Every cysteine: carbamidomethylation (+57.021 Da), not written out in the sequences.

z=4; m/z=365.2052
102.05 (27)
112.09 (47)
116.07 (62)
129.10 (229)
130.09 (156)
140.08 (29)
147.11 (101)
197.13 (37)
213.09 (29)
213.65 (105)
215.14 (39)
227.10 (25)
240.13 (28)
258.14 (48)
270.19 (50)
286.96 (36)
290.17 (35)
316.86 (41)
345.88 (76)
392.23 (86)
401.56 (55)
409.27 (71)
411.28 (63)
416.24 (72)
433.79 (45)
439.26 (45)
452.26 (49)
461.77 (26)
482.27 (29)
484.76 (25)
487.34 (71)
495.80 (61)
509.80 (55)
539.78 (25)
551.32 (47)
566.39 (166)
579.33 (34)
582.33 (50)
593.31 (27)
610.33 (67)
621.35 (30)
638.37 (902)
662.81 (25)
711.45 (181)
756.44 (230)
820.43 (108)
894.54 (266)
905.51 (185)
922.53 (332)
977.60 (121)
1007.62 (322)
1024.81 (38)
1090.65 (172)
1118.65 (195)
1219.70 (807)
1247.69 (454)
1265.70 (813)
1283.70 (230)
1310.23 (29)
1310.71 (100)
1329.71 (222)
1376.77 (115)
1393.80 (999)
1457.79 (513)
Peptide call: RLRPDQRLM(ox)EK
Confidence: 99%
Formula: C60H108N22O18S | Calculated mass: 1456.7933 Da | Precursor mass error: -1.1 ppm | Intensity explained: 46% | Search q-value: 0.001 | From protein: Oxysterol-binding protein 2 (OSBP2, Q969R2) | Position in protein: 821-831 | Neutral mass: 1456.792 Da | Residues whose order the peaks leave open: R1-L2, P4-D5, Q6-R7, M9-E10
Peaks accounted for:
y(1): 147.11
y(6): 820.43
b(2): 270.19
b(3)^2: 213.65
b(5): 638.37
b(7): 922.53
b(7)^2: 461.77
b(8)^3: 345.88
y(1)-H2O: 129.10
y(1)-NH3: 130.09
y(2)-H2O: 258.14
y(6)-CH4SO: 756.44
y(10)-H2O: 1283.70
b(3)-NH3: 409.27
b(5)-NH3: 621.35
b(7)-NH3: 905.51
b(8)-NH3^2: 509.80
b(9)-CH4SO: 1118.65
b(10)-CH4SO: 1247.69
a(7): 894.54
precursor: 1457.79
internal-LRPD: 482.27
internal-PDQRL: 610.33
E immonium: 102.05
R-NH3 immonium: 112.09

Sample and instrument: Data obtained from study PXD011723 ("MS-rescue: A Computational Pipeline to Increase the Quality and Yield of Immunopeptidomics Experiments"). The analysed material came from Homo sapiens. Immunopeptidomics of the Jurkat T-cell leukemia line, in which HLA class I peptides were isolated after cell lysis with different detergents at concentrations above or below their critical micelle concentration. The data serve to test a computational pipeline that refines peptide-spectrum assignment using the HLA allele binding specificities of the cell line. The analysis was done without digesting the sample with a protease. Acquisition instrument: Orbitrap Fusion Lumos.